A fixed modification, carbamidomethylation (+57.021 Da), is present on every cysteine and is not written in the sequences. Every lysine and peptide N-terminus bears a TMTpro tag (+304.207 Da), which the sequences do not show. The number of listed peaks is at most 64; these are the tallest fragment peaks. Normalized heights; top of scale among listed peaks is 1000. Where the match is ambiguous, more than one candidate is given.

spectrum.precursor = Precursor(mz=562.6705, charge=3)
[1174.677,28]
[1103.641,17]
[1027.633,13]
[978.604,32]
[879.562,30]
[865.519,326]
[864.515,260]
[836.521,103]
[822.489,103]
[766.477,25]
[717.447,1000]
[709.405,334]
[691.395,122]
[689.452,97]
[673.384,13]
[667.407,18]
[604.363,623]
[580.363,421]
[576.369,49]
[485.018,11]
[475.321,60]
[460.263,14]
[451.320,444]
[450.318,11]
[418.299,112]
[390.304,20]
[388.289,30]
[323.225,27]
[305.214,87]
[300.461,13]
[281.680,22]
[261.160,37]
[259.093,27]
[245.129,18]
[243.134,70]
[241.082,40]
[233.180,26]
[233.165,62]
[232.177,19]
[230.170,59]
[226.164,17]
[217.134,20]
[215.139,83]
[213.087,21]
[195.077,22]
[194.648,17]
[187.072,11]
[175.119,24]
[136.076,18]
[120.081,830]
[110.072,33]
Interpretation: LGELFLEEK [near certain, 99%]
Modifications: only the fixed ones; Monoisotopic mass: 1684.9897 Da; Precursor mass error: +0.0 ppm; Share of listed intensity explained: 85%; Bond coverage: 8 of 8; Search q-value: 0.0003
Peak identities: immonium F = 120.081; int(GE) = 187.072; int(EL-CO) = 215.139; y1 2+ = 226.164; int(LF-CO) = 233.165; int(EE-H2O) = 241.082; int(EL) = 243.134; int(EE) = 259.093; int(LF) = 261.160; y2-H2O 2+ = 281.680; tag ion = 305.214; a1 = 390.304; b1 = 418.299; y1 = 451.320; b2 = 475.321; a3 = 576.369; y2 = 580.363; b3 = 604.363; a4 = 689.452; y3-H2O = 691.395; y3 = 709.405; b4 = 717.447; y4 = 822.489; a5 = 836.521; b5 = 864.515

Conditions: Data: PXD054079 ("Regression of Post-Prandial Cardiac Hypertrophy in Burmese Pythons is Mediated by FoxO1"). Taxonomy: Python bivittatus. Sample conditions: material: heart ventricle tissue; mixed: pooled feeding timepoints (TMT multiplex). Enzyme: trypsin. What were the spectra measured on? Q Exactive HF-X. Charge deconvolution was applied to those fragments whose charge was readable.